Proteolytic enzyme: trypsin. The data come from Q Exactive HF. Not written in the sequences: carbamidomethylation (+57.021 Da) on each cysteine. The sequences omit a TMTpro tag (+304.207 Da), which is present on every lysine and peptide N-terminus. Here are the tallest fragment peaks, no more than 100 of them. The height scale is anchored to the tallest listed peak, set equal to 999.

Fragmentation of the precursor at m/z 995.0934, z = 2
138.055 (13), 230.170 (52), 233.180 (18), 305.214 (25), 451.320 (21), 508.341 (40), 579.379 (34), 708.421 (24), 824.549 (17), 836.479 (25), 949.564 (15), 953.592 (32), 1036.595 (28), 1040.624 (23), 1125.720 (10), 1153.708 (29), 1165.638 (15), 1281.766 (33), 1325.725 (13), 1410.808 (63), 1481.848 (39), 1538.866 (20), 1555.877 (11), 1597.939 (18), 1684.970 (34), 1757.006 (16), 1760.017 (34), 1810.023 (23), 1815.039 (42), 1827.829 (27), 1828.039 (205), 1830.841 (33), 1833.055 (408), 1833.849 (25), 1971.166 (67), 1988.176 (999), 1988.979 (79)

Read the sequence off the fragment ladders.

A precursor at m/z 995.0934 with charge 2+ means a neutral mass of 1988.172 Da.

We read the y series from the C-terminus, starting from water plus a proton (19.018):
y1 451.320: +432.302 = K(+304.21)
y2 508.341: +57.021 = G
y3 579.379: +71.038 = A
y4 708.421: +129.042 = E
y5 836.479: +128.058 = Q
y6 949.564: +113.085 = L/I
y7 1036.595: +87.031 = S
y8 1165.638: +129.043 = E
y9 1597.939: +432.301 = K(+304.21)
Beyond the last y ion, up to the whole peptide (MH+): 391.24 = S with the terminal +304.21

Starting from a proton (1.007), the b series reads from the N-terminus:
b2 824.549: +823.542 = maybe K(+304.21) + S, after taking off the terminal +304.21; order not shown
b3 953.592: +129.043 = E
b4 1040.624: +87.032 = S
b5 1153.708: +113.084 = L/I
b6 1281.766: +128.058 = Q
b7 1410.808: +129.042 = E
b8 1481.848: +71.040 = A
b9 1538.866: +57.018 = G
Taking water and the last b ion from MH+ leaves 432.30 = K(+304.21)

The peptide comes out as SKESLQEAGK, calculated mass 1988.172 Da. Caveat: nothing in these steps tells L from I.

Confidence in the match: almost certain, 99%
Peaks accounted for:
  305.21 intact tag
  451.32 y(1)
  508.34 y(2)
  579.38 y(3)
  708.42 y(4)
  824.55 b(2)
  836.48 y(5)
  949.56 y(6)
  953.59 b(3)
  1036.60 y(7)
  1040.62 b(4)
  1153.71 b(5)
  1165.64 y(8)
  1281.77 b(6)
  1410.81 b(7)
  1481.85 b(8)
  1538.87 b(9)
  1597.94 y(9)